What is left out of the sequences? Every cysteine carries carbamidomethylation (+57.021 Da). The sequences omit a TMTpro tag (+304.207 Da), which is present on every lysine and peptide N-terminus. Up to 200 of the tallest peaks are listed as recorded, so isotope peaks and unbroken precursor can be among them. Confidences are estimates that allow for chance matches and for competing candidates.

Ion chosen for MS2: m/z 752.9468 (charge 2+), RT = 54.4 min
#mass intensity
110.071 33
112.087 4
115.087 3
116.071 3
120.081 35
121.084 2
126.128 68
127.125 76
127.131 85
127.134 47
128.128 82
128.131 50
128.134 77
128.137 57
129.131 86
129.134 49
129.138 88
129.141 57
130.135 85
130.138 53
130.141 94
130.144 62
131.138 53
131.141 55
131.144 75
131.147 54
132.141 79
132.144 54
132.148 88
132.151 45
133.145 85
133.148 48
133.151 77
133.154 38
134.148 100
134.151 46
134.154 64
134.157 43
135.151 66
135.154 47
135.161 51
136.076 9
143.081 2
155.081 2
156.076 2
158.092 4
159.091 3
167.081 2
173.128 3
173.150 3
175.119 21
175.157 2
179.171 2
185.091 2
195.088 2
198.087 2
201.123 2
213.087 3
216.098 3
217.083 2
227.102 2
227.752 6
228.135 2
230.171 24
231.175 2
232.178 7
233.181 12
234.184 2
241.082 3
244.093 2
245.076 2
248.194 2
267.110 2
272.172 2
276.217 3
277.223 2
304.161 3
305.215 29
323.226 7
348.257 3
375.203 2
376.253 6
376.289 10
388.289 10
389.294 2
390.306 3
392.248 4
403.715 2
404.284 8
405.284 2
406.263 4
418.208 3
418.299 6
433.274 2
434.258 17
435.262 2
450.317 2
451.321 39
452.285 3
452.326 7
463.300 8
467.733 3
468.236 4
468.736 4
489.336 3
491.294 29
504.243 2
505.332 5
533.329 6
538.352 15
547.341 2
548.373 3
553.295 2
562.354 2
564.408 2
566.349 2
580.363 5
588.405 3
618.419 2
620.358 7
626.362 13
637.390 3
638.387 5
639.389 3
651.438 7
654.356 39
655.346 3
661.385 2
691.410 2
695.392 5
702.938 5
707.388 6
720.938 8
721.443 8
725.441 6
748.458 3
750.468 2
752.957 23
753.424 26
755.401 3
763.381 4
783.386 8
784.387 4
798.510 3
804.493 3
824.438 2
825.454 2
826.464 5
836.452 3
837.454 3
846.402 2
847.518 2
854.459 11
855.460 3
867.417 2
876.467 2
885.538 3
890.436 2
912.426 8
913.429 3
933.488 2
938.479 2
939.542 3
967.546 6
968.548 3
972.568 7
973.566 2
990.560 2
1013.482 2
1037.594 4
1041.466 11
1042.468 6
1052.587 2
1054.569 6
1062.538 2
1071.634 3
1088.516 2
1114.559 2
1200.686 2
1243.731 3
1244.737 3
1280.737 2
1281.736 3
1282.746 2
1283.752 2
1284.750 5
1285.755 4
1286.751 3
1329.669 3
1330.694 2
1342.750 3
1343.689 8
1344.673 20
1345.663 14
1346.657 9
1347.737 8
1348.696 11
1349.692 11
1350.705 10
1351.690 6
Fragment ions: 451.321: y1 +K, 538.352: y2 +S, 651.438: y3 +L, 798.510: y4 +F, 885.538: y5 +S, 972.568: y6 +S, 1071.634: y7 +V, 434.258: b1 +E, 533.329: b2 +V, 620.358: b3 +S, 707.388: b4 +S, 854.459: b5 +F, 967.546: b6 +L, 1054.569: b7 +S, 836.452: b5-H2O, 406.263: a1, 505.332: a2, 826.464: a5, 939.542: a6, 120.081: immonium F, 305.215: whole tag, 126.128: tag reporter, 127.125: tag reporter, 127.131: tag reporter, 127.134: tag reporter, 128.128: tag reporter, 128.131: tag reporter, 128.134: tag reporter, 128.137: tag reporter, 129.131: tag reporter, 129.134: tag reporter, 129.138: tag reporter, 129.141: tag reporter, 130.135: tag reporter, 130.138: tag reporter, 130.141: tag reporter, 130.144: tag reporter, 131.138: tag reporter, 131.141: tag reporter, 131.144: tag reporter, 131.147: tag reporter, 132.141: tag reporter, 132.144: tag reporter, 132.148: tag reporter, 132.151: tag reporter, 133.145: tag reporter, 133.148: tag reporter, 133.151: tag reporter, 133.154: tag reporter, 134.148: tag reporter, 134.151: tag reporter, 134.154: tag reporter, 134.157: tag reporter, 135.151: tag reporter, 135.154: tag reporter, 135.161: tag reporter, 121.084: immonium F 13C, 435.262: b1 13C, 452.326: y1 13C, 837.454: b5-H2O 13C, 855.460: b5 13C, 968.548: b6 13C, 973.566: y6 13C
Interpretation: EVSSFLSK [very high, 99%]
Precursor mass error: -0.2 ppm
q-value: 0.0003
Protein's organism: Homo sapiens
Measured neutral mass: 1503.879 Da

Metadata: Sampled organism(s): Homo sapiens. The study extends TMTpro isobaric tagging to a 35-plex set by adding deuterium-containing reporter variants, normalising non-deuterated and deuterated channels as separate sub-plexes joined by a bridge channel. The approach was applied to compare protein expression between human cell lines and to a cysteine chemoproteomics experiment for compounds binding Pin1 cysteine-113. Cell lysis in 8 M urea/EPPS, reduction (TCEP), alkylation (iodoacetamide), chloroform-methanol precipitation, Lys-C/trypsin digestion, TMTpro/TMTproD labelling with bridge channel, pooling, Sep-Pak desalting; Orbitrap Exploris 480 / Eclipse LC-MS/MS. Conditions of this sample: material: cells. The enzyme used for digestion was trypsin. Fragmentation by HCD.